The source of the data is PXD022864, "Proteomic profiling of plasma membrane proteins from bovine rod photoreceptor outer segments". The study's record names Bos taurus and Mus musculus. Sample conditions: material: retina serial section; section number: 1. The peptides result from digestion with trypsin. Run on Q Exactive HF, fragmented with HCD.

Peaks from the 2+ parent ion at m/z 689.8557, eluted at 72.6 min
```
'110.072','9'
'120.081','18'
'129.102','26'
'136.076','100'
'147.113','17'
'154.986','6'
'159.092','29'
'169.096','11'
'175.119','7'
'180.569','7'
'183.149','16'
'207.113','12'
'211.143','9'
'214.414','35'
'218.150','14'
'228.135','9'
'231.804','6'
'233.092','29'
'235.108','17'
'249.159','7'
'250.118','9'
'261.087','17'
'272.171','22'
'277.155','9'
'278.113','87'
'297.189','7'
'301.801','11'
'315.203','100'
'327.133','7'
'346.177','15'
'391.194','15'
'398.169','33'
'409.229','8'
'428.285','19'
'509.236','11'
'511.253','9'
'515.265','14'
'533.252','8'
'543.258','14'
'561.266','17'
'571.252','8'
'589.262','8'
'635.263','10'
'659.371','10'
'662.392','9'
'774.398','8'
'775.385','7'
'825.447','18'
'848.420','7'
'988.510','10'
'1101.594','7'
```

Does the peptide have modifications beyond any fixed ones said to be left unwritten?
None.

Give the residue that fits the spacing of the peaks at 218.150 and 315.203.
The spacing of 97.053 matches proline (P), whose residue mass is 97.053.

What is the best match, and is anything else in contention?
YNLYYAYLPAK, 99%

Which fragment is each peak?
147.11 -> y1, 218.15 -> y2, 315.20 -> y3, 428.29 -> y4, 662.39 -> y6, 825.45 -> y7, 988.51 -> y8, 1101.59 -> y9, 278.11 -> b2, 391.19 -> b3, 129.10 -> y1-H2O, 297.19 -> y3-H2O, 261.09 -> b2-NH3, 250.12 -> a2, 169.10 -> internal-PA, 183.15 -> internal-LP-CO, 207.11 -> internal-YA-CO, 211.14 -> internal-LP, 228.14 -> internal-NL, 235.11 -> internal-YA, 249.16 -> internal-LY-CO, 277.16 -> internal-LY, 327.13 -> internal-YY, 398.17 -> internal-YYA, 511.25 -> internal-LYYA, 136.08 -> imm(Y)